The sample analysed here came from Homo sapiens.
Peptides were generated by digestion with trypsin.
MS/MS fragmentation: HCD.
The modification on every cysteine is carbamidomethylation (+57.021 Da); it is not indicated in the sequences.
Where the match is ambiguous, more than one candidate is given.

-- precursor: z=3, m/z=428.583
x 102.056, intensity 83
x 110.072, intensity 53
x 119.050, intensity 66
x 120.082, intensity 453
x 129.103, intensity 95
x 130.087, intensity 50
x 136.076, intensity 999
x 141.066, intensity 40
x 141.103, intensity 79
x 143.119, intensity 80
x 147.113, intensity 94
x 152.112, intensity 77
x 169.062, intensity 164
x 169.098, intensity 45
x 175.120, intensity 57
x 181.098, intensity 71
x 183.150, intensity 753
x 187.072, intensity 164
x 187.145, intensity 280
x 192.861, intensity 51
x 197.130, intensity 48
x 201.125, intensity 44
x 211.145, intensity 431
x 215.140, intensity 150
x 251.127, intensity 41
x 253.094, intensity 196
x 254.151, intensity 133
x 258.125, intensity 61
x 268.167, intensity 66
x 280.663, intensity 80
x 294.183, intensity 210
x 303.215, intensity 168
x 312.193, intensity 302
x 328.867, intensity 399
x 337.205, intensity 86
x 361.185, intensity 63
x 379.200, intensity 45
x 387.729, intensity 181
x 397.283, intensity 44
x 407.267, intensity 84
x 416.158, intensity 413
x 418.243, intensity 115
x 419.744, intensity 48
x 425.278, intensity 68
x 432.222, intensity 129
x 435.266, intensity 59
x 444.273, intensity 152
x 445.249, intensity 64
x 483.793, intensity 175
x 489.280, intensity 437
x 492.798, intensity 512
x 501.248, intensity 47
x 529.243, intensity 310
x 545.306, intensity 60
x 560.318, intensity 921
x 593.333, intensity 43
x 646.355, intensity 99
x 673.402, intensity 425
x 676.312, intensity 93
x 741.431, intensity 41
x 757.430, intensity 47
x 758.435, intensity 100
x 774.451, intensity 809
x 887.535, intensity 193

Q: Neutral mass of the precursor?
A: The expression (m/z − 1.00728) × 3 evaluates to 1282.727 Da.

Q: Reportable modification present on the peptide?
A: The answer is no.

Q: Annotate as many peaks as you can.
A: 147.113 is y1 +K, 303.215 is y2 +R, 152.112 is y2 2+, 418.243 is y3 +D, 489.280 is y4 +A, 560.318 is y5 +A, 280.663 is y5 2+, 673.402 is y6 +I, 337.205 is y6 2+, 774.451 is y7 +T, 387.729 is y7 2+, 887.535 is y8 +L, 444.273 is y8 2+, 492.798 is y9 2+ +P, 328.867 is y9 3+, 187.072 is b2 +EG, 129.103 is y1-H2O, 130.087 is y1-NH3, 757.430 is y7-NH3, 435.266 is y8-H2O 2+, 483.793 is y9-H2O 2+, 169.062 is b2-H2O, 379.200 is b4-H2O, 593.333 is b6-H2O, 102.056 is a1, 183.150 is internal LP-CO, 187.145 is internal LT-CO, 197.130 is internal LT-H2O, 211.145 is internal LP, 215.140 is internal LT, 268.167 is internal GLP, 294.183 is internal PLT-H2O, 312.193 is internal PLT, 425.278 is internal LPLT

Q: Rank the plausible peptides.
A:
1. EGLPLTIAADRK 0.99